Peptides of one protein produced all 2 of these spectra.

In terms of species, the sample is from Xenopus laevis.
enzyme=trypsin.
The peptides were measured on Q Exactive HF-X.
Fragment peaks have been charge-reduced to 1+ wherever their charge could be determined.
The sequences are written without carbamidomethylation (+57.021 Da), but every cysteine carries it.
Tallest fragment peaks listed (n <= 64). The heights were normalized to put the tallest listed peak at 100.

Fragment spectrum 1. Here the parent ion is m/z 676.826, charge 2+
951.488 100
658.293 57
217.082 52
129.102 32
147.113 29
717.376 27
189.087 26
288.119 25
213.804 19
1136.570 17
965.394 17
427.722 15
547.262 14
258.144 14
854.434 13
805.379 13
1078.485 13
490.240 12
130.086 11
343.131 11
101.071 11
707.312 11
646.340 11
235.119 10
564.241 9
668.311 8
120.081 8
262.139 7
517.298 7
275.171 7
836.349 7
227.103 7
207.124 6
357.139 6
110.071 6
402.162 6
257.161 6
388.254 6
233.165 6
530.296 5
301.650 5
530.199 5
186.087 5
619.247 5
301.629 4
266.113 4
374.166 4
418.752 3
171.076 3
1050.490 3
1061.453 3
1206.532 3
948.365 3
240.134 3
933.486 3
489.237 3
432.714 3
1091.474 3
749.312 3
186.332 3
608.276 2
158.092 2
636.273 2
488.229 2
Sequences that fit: {"SEANPHAEELQK": "99%"}
What each peak is: 147.11 -> y1+ | 275.17 -> y2+ | 388.25 -> y3+ | 517.30 -> y4+ | 646.34 -> y5+ | 717.38 -> y6+ | 854.43 -> y7+ | 427.72 -> y7++ | 951.49 -> y8+ | 1136.57 -> y10+ | 217.08 -> b2+ | 288.12 -> b3+ | 402.16 -> b4+ | 636.27 -> b6+ | 707.31 -> b7+ | 836.35 -> b8+ | 965.39 -> b9+ | 1078.49 -> b10+ | 1206.53 -> b11+ | 129.10 -> y1-H2O+ | 130.09 -> y1-NH3+ | 257.16 -> y2-H2O+ | 258.14 -> y2-NH3+ | 933.49 -> y8-H2O+ | 619.25 -> b6-NH3+ | 948.37 -> b9-NH3+ | 1061.45 -> b10-NH3+ | 189.09 -> a2+ | 374.17 -> a4+ | 608.28 -> a6+ | 1050.49 -> a10+ | 668.31 -> precursor-NH3++ | 158.09 -> AN-CO internal | 186.09 -> AN internal | 207.12 -> PH-CO internal | 235.12 -> PH internal | 564.24 -> PHAEE internal | 101.07 -> imm(Q) | 110.07 -> imm(H)

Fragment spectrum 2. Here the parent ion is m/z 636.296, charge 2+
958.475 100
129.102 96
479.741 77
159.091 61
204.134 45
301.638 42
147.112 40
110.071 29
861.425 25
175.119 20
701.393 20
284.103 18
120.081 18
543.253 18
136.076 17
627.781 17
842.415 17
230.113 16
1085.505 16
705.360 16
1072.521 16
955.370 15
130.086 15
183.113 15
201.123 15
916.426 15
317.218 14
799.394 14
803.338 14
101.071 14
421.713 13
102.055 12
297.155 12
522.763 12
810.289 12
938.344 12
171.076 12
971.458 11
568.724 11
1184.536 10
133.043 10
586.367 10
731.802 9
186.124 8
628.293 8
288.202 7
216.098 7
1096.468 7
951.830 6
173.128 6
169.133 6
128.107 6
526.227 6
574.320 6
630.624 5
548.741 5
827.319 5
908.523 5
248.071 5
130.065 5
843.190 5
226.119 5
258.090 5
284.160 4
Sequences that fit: {"WNEHMEQLGK": "99%"}
What each peak is: 147.11 -> y1+ | 204.13 -> y2+ | 317.22 -> y3+ | 574.32 -> y5+ | 705.36 -> y6+ | 842.42 -> y7+ | 421.71 -> y7++ | 971.46 -> y8+ | 1085.51 -> y9+ | 543.25 -> y9++ | 827.32 -> b6+ | 955.37 -> b7+ | 129.10 -> y1-H2O+ | 130.09 -> y1-NH3+ | 186.12 -> y2-H2O+ | 284.10 -> b2-NH3+ | 810.29 -> b6-NH3+ | 938.34 -> b7-NH3+ | 627.78 -> precursor-NH3++ | 101.07 -> imm(Q) | 102.06 -> imm(E) | 110.07 -> imm(H) | 159.09 -> imm(W)

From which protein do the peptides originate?
MGC68522 protein (XB5857568.L, Q6PBB8).

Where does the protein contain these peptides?
WNEHMEQLGK (118-127), SEANPHAEELQK (222-233).

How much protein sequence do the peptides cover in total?
They account for 22 of the protein's 250 residues (9%).